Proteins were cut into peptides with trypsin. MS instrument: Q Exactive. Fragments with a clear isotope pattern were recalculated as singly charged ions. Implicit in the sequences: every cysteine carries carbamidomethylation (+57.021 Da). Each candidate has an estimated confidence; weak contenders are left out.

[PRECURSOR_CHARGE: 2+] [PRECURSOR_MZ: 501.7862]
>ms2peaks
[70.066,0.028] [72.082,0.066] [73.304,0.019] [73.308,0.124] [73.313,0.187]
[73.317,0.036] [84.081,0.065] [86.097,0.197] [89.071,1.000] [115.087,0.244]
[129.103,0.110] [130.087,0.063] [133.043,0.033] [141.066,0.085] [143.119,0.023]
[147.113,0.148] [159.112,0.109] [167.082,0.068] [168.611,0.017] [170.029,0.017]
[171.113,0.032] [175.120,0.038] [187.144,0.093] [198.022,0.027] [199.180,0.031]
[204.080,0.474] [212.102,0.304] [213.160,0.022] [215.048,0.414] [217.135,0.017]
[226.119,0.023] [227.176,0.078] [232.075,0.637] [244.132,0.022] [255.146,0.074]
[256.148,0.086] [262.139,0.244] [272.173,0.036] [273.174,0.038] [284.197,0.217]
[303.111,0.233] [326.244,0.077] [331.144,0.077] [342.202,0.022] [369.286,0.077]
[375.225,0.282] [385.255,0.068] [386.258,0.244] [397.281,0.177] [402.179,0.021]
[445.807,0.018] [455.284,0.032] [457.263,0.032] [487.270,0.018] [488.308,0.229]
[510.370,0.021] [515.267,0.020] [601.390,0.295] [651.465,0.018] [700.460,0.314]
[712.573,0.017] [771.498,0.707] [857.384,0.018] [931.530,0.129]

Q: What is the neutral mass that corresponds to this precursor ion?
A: 1001.558 Da, i.e. (m/z − 1.00728) × 2.

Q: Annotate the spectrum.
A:
m/z 771.498: y7
m/z 232.075: b2
m/z 204.080: a2
m/z 700.460: y6
m/z 601.390: y5
m/z 375.225: y3
m/z 262.139: y2
m/z 303.111: b3
m/z 488.308: y4
m/z 284.197: AVL internal
m/z 86.097: immonium L/I
m/z 397.281: AVLL internal
m/z 147.113: y1
m/z 931.530: y8
m/z 129.103: y1-H2O
m/z 227.176: LL internal
m/z 331.144: CAV internal
m/z 326.244: VLL internal
m/z 72.082: immonium V
m/z 84.081: immonium K-NH3
m/z 130.087: y1-NH3
m/z 133.043: immonium C(cam)
m/z 457.263: y8-H2O++
m/z 455.284: LLLD internal
m/z 171.113: AV internal
m/z 199.180: LL-CO internal
m/z 143.119: AV-CO internal
m/z 244.132: y2-H2O
m/z 213.160: VL internal
m/z 342.202: LLD internal
m/z 402.179: b4
m/z 515.267: b5
m/z 487.270: a5

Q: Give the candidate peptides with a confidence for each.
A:
1. ACAVLLLDK - 0.99

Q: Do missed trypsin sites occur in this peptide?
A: No, none.